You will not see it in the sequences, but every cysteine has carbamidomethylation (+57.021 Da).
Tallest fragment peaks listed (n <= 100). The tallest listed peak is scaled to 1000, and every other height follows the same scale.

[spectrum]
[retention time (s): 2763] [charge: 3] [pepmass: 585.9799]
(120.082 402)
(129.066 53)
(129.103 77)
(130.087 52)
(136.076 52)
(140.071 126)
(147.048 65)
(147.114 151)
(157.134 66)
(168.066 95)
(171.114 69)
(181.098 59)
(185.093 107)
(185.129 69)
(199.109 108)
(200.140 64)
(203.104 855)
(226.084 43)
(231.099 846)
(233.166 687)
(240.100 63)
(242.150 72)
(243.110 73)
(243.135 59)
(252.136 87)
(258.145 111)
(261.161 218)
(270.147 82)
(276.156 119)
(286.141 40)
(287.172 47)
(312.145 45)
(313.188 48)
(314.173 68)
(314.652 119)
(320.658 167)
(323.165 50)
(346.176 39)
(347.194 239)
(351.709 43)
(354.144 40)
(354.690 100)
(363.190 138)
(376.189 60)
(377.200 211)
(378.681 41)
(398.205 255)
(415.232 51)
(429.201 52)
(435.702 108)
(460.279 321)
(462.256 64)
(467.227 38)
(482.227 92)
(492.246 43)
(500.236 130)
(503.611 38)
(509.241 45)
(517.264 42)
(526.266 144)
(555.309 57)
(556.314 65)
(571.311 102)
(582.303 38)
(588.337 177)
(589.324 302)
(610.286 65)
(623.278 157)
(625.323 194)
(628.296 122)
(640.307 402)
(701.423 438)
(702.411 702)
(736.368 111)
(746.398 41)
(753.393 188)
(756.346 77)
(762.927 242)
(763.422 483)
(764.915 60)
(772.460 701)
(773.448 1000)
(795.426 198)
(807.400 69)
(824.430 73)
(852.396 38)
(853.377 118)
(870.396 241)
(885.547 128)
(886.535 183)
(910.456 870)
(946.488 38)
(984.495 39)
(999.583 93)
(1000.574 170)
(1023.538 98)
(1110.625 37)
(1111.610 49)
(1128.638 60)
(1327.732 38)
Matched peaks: y1 at 147.114; y2 at 276.156; y3 at 347.194; y4 at 460.279; y5 at 589.324; y6 at 702.411; y6 2+ at 351.709; y7 at 773.448; y8 at 886.535; y9 at 1000.574; y10 at 1128.638; y12 at 1327.732; y14 2+ at 763.422; b2 at 231.099; b4 at 429.201; b5 at 500.236; b6 at 628.296; b7 at 756.346; b8 at 870.396; y1-H2O at 129.103; y1-NH3 at 130.087; y2-H2O at 258.145; y5-H2O at 571.311; y10-H2O at 1110.625; y10-NH3 at 1111.610; y10-NH3 2+ at 556.314; b5-H2O at 482.227; b6-H2O at 610.286; b8-H2O at 852.396; b8-NH3 at 853.377; a2 at 203.104; internal LA-CO at 157.134; internal PT-CO at 171.114; internal PT-H2O at 181.098; internal LA at 185.129; internal PT at 199.109; internal QN at 243.110; internal LQ(+0.98) at 243.135; internal PTA-H2O at 252.136; internal PTA at 270.147; internal ALQ(+0.98) at 314.173; internal PTAQ at 398.205; internal PTAQQ at 526.266; internal PTAQQN at 640.307
Peptide call: TEPTAQQNLALQ(+0.98)LAEK (prob. 99%)
Modifications: deamidation on Q12; Formula: C75H126N20O28; Explained intensity: 53%

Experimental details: Derived from Homo sapiens. The digestion used trypsin. Fragmentation by HCD.